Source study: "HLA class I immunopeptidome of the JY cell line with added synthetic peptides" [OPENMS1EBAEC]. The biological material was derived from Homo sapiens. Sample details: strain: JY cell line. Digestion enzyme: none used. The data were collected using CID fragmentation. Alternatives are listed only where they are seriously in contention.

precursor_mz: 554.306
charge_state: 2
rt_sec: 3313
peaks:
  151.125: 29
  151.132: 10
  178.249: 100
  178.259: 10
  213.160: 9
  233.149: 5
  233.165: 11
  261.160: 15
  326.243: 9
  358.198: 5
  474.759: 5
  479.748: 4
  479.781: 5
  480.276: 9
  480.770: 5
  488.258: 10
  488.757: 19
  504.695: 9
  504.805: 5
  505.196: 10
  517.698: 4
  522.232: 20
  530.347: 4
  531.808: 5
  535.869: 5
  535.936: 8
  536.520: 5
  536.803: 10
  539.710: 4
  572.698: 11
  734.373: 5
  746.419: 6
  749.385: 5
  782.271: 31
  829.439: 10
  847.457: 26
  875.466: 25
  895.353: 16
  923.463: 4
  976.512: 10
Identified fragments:
- y2, 233.15
- y6, 734.37
- y7, 847.46
- y8^2+, 480.77
- b2, 261.16
- b4, 530.35
- b6, 746.42
- b7, 875.47
- b8, 976.51
- b8^2+, 488.76
- y7-18, 829.44
- b8-18^2+, 479.75
- a2, 233.17
Top candidate: FLIRESETL
Assignment confidence: 0.99
Modified residues: none
Chemical formula: C50H82N12O16
Calculated monoisotopic mass: 1106.5972 Da
Intensity explained: 29%
Source protein: Tyrosine-protein kinase Lyn (LYN, P07948)
Protein positions: 153-161
Precursor neutral mass: 1106.597 Da